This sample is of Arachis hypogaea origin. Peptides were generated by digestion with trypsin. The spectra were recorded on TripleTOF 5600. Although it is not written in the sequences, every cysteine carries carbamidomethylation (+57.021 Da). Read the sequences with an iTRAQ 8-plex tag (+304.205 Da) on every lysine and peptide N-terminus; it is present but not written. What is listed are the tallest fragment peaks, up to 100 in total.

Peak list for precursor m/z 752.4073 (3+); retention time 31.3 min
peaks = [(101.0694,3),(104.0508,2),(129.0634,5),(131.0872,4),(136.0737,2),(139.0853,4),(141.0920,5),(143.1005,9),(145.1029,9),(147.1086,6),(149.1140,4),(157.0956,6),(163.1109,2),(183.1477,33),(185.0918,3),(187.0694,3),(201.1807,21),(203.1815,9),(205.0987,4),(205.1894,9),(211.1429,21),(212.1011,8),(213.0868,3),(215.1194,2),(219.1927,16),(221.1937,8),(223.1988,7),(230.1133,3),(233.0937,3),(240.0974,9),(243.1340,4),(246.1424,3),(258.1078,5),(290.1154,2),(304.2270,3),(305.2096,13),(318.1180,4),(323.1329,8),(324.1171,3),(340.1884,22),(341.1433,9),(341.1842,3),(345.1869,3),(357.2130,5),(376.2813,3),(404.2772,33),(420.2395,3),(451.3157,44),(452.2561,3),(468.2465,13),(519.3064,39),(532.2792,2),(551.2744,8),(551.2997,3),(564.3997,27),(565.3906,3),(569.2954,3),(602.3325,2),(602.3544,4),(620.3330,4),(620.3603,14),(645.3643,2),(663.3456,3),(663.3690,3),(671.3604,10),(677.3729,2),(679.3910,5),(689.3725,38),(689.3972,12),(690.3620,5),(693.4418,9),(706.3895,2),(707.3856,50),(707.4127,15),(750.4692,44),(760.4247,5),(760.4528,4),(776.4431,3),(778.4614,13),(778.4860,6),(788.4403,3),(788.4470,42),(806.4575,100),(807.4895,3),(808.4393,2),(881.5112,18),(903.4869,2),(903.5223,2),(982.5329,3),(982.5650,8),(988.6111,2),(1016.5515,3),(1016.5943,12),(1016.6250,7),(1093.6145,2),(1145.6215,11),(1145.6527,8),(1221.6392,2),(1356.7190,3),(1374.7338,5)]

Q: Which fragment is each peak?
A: [(451.3157, "y1+"), (564.3997, "y2+"), (693.4418, "y3+"), (750.4692, "y4+"), (881.5112, "y5+"), (982.5650, "y6+"), (620.3330, "y8++"), (404.2772, "b1+"), (519.3064, "b2+"), (620.3603, "b3+"), (707.3856, "b4+"), (806.4575, "b5+"), (903.5223, "b6+"), (1016.5943, "b7+"), (1145.6215, "b8+"), (1374.7338, "b10+"), (1221.6392, "y8-H2O+"), (602.3544, "b3-H2O+"), (689.3725, "b4-H2O+"), (788.4470, "b5-H2O+"), (1356.7190, "b10-H2O+"), (376.2813, "a1+"), (679.3910, "a4+"), (778.4614, "a5+"), (183.1477, "int PI-CO"), (187.0694, "int GE"), (205.0987, "int TM-CO"), (211.1429, "int PI"), (212.1011, "int QT-H2O"), (230.1133, "int QT"), (233.0937, "int TM"), (240.0974, "int EQ-H2O"), (243.1340, "int IE"), (258.1078, "int EQ"), (290.1154, "int TMG"), (340.1884, "int PIE"), (468.2465, "int PIEQ"), (569.2954, "int PIEQT"), (101.0694, "Q immonium"), (104.0508, "M immonium"), (305.2096, "whole tag")]

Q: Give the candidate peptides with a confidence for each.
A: VDTSVPIEQTMGELK (99%)

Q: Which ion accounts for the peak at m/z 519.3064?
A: What appears at m/z 519.3064 is b2+, namely the first 2 residues (VD), charge 1+.

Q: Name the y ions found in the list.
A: y1, y2, y3, y4, y5, y6 and y8.

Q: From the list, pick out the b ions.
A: b1, b2, b3, b4, b5, b6, b7, b8 and b10.